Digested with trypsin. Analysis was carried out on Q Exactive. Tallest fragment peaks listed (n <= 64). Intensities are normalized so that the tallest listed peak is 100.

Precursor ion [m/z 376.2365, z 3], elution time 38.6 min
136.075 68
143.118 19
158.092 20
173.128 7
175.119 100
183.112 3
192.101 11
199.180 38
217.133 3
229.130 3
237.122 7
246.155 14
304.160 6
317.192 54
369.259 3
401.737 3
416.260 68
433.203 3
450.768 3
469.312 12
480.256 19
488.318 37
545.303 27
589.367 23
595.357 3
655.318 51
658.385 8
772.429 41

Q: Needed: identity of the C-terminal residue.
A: Arginine, i.e. R.

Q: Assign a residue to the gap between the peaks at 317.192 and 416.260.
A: Gap: 99.068 | Match: valine (V) | Residue mass: 99.068

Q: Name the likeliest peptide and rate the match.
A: {"LIKNIEVAAR": 0.99}

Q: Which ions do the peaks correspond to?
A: 175.119 -> y1 +R, 246.155 -> y2 +A, 317.192 -> y3 +A, 416.260 -> y4 +V, 545.303 -> y5 +E, 658.385 -> y6 +I, 772.429 -> y7 +N, 450.768 -> y8²⁺ +K, 469.312 -> b4, 158.092 -> y1-NH3, 229.130 -> y2-NH3, 199.180 -> a2

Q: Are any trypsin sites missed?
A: 1, C-terminal to K3.

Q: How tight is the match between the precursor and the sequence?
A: With a calculated m/z of 376.2363, the error comes to +0.6 ppm.